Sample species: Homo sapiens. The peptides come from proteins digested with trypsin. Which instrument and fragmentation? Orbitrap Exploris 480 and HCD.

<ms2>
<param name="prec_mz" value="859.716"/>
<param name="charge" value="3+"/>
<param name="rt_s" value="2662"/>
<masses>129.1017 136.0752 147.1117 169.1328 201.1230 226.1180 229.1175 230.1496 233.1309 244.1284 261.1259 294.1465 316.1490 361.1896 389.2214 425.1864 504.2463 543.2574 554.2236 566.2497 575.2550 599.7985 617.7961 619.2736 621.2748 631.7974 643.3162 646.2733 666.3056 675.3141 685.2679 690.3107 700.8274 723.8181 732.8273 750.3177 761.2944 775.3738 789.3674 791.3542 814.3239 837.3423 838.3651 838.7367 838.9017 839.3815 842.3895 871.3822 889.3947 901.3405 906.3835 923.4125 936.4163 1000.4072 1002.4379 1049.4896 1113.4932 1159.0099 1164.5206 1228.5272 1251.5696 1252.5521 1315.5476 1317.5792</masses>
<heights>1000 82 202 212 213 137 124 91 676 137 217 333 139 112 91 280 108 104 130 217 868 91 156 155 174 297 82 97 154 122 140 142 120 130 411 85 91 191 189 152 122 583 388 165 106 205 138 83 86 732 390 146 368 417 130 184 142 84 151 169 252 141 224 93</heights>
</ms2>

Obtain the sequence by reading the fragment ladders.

Neutral mass 2576.126 Da (precursor m/z 859.716, 3+).

y ladder, starting at 19.018 for water plus a proton, read from the C-terminus:
y1 147.1117: +128.0939 = K
y2 294.1465: +147.0348 = M(+15.99)
y3 425.1864: +131.0399 = M
y4 554.2236: +129.0372 = E
y5 685.2679: +131.0443 = M
y7 901.3405: +216.0726 = perhaps D + T, or E + S (order unknown)
y8 1000.4072: +99.0667 = V
y9 1113.4932: +113.0860 = L/I
y10 1228.5272: +115.0340 = D
y11 1315.5476: +87.0204 = S
How far from the last y ion to MH+? 1261.59 = an unresolved gap

Stepping through the b ions from the N-terminus, beginning from a proton (1.007):
b2 261.1259: +260.1186 = perhaps L/I + M(+15.99), or P + Y (order unknown)
b3 389.2214: +128.0955 = K
b4 504.2463: +115.0249 = D
b5 619.2736: +115.0273 = D
b6 690.3107: +71.0371 = A
b7 791.3542: +101.0435 = T
b8 906.3835: +115.0293 = D

Between the cleavages of b 906.3835 and y 1315.5476, by the precursor mass: 356.21 = an unresolved gap

From these steps alone: [260.1186 Da]KDDATD[356.21 Da]SDLV[216.0726 Da]MEMM(+15.99)K. L stands for leucine or isoleucine, which have the same mass.

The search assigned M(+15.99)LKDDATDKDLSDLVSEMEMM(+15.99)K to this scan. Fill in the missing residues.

M(+15.99)L accounts for the 260.1186 gap (calc. 260.119).
KDL accounts for the 356.21 gap (calc. 356.206).
SE accounts for the 216.0726 gap (calc. 216.075).
Its calculated mass is 2576.137 Da, and the precursor gives 2576.126.

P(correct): 95%
Alternative assignments: M(+15.99)LKDDATDKDLSDLVSEMEM(+15.99)MK | 5%
Explained peaks, assuming the first:
129.1017 y1-H2O
147.1117 y1
201.1230 internal LS
229.1175 internal DL
230.1496 y2-CH4SO
233.1309 a2
244.1284 internal KD
261.1259 b2
294.1465 y2
316.1490 internal DLS
361.1896 y3-CH4SO
389.2214 b3
425.1864 y3
504.2463 b4
554.2236 y4
566.2497 b10-H2O++
575.2550 b10++
619.2736 b5
621.2748 y5-CH4SO
631.7974 b11++
666.3056 b12-H2O++
675.3141 b12++
685.2679 y5
690.3107 b6
723.8181 b13-H2O++
732.8273 b13++
750.3177 y6-CH4SO
789.3674 b14++
791.3542 b7
837.3423 y7-CH4SO
838.9017 b15++
842.3895 b8-CH4SO
901.3405 y7
906.3835 b8
936.4163 y8-CH4SO
1000.4072 y8
1049.4896 y9-CH4SO
1113.4932 y9
1159.0099 y20++
1164.5206 y10-CH4SO
1228.5272 y10
1315.5476 y11